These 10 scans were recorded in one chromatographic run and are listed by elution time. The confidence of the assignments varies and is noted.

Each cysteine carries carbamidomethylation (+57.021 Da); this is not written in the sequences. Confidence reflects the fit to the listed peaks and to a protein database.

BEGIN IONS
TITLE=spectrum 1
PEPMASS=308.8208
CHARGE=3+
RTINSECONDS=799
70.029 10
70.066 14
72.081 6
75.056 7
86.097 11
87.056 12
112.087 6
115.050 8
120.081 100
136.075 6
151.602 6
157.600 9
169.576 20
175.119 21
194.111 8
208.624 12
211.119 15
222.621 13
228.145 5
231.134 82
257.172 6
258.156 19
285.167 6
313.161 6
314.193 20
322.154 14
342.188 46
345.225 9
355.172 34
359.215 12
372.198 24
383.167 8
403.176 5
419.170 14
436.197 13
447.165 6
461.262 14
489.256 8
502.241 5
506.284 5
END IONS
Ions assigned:
ion	m/z
y1	175.12
y2	322.15
y3	436.20
b2	228.15
b3	285.17
b4	342.19
b5	489.26
y2-CH4SO	258.16
y3-CH4SO	372.20
y3-NH3	419.17
b2-NH3	211.12
a3	257.17
a4	314.19
a5	461.26
imm N	87.06
imm R-NH3	112.09
imm F	120.08
Candidates, best first: {"GR[+14.0157]GGFNM[+15.9949]R": 0.99}
Calculated monoisotopic mass: 923.4396 Da; Intensity explained: 53%; Cleavages seen: 6 of 7; Organism: Homo sapiens

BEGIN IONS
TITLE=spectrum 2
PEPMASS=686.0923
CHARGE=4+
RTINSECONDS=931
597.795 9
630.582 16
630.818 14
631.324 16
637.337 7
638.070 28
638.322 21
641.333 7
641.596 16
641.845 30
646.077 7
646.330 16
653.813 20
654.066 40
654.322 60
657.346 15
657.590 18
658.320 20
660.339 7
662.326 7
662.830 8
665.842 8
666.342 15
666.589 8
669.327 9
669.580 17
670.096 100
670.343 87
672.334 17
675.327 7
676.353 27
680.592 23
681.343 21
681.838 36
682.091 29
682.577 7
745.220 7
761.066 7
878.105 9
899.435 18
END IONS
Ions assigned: nothing assigned
Candidates, best first: no peptide assigned

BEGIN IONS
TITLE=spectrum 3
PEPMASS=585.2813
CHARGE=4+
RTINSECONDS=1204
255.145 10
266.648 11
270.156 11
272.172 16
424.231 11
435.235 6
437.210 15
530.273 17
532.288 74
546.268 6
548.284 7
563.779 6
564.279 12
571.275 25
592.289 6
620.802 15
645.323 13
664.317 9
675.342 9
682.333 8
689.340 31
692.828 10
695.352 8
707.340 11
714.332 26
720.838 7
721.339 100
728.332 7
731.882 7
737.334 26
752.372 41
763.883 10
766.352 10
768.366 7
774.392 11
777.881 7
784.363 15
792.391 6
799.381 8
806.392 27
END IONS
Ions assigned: nothing assigned
Candidates, best first: none found

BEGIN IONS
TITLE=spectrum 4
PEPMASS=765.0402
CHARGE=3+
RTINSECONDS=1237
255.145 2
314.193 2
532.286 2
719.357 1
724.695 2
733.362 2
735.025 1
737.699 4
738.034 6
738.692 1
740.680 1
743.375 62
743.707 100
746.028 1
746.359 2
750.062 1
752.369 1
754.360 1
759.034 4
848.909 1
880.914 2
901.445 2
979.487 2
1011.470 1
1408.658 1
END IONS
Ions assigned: nothing assigned
Candidates, best first: no confident match

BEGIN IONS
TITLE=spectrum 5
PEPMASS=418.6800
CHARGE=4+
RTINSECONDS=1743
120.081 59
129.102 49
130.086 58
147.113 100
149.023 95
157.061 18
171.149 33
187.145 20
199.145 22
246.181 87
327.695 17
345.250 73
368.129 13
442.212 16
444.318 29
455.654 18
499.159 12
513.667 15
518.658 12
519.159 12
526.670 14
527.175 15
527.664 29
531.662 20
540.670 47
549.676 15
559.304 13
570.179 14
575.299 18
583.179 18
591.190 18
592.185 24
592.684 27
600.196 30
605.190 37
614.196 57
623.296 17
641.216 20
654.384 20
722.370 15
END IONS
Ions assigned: nothing assigned
Candidates, best first: no confident match

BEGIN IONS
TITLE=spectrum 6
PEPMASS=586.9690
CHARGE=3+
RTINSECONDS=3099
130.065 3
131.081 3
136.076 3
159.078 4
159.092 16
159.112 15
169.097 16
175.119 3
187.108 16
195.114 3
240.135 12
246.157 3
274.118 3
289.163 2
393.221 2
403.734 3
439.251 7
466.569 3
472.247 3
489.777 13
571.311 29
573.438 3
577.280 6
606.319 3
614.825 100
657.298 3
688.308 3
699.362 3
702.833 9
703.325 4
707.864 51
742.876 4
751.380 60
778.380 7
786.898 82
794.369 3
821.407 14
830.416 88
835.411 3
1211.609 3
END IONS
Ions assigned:
ion	m/z
y1	175.12
y3	289.16
y7^2+	403.73
y8^2+	439.25
y9^2+	489.78
y10^2+	571.31
y11^2+	614.83
y12^2+	707.86
y13^2+	751.38
y14^2+	786.90
y15^2+	830.42
b2	187.11
y11-NH3	1211.61
y14-NH3^2+	778.38
y15-H2O^2+	821.41
b2-H2O	169.10
b3-H2O	240.14
a2	159.11
internal SA-CO	131.08
internal SA	159.08
internal SW	274.12
imm Y	136.08
imm W	159.09
Candidates, best first: {"VSASWSYTAFVTR[+14.0157]GGR": 0.99}
Calculated monoisotopic mass: 1757.8849 Da; Intensity explained: 90%; Cleavages seen: 11 of 15; Organism: Homo sapiens

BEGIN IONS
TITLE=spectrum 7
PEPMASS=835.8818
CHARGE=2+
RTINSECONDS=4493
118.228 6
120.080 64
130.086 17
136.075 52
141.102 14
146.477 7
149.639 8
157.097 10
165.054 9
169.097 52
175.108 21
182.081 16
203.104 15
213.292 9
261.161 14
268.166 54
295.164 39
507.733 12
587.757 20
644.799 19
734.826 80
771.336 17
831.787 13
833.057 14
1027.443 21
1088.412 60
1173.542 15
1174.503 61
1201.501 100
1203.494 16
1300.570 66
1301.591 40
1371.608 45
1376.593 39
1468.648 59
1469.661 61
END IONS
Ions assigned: nothing assigned
Candidates, best first: no reliable match

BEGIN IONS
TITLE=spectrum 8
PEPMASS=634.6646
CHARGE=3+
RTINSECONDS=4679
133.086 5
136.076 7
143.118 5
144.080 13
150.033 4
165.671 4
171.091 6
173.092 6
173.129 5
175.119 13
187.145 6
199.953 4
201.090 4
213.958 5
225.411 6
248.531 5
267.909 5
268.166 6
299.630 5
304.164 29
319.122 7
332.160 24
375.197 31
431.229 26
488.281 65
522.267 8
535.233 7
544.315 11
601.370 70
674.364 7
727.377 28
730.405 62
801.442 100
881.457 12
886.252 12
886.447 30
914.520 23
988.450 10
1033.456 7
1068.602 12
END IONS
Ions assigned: nothing assigned
Candidates, best first: no confident match

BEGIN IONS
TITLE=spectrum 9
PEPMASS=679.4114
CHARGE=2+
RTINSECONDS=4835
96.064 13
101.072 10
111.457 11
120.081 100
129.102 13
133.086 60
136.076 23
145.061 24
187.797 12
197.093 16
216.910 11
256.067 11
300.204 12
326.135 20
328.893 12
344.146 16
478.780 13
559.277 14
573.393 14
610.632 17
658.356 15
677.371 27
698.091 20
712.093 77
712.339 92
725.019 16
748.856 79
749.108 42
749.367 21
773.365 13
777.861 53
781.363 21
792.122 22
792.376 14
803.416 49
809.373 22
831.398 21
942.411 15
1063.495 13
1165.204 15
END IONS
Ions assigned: nothing assigned
Candidates, best first: unidentified

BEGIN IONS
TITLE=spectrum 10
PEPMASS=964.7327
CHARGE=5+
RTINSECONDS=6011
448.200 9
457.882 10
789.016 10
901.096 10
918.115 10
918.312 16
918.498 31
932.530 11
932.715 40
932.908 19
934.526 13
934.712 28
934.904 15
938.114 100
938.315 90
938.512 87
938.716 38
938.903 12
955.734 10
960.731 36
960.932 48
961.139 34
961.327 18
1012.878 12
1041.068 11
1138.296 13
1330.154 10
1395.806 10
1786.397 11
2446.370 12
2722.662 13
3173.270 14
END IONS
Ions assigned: nothing assigned
Candidates, best first: no reliable match

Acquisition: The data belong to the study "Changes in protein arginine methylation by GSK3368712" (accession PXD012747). This sample is of Homo sapiens origin. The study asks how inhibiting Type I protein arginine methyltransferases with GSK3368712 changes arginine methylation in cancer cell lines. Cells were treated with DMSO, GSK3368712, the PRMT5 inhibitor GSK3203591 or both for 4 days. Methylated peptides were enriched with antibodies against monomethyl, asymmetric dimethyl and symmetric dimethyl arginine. The proteins underwent trypsin digestion. The experiment used HCD for fragmentation.